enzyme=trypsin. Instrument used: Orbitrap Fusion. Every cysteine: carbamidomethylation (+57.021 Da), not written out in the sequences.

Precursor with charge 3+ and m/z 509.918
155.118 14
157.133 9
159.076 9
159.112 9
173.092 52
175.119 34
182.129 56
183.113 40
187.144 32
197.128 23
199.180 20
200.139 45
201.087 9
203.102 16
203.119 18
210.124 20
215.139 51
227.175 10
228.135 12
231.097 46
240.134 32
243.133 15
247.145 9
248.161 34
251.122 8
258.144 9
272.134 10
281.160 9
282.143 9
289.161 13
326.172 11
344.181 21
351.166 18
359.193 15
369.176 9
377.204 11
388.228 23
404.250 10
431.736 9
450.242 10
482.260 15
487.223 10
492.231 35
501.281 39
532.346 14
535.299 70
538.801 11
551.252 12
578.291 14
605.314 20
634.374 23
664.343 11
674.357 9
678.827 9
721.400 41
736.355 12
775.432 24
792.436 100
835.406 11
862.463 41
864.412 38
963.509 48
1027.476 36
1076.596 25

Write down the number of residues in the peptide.
It contains 14 residues.

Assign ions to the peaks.
248.16 [y2]; 377.20 [y3]; 492.23 [y4]; 605.31 [y5]; 736.36 [y6]; 864.41 [y8]; 1027.48 [y9]; 578.29 [y10²⁺]; 173.09 [b2]; 359.19 [y3-H2O]

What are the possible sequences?
TAAEKYGAMIDETK (prob. 99%)

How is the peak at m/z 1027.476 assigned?
m/z 1027.476, ion y9, the last 9 residues (YGAMIDETK), charge 1+.

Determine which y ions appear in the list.
y2, y3, y4, y5, y6, y8, y9 and y10.

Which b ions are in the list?
b2.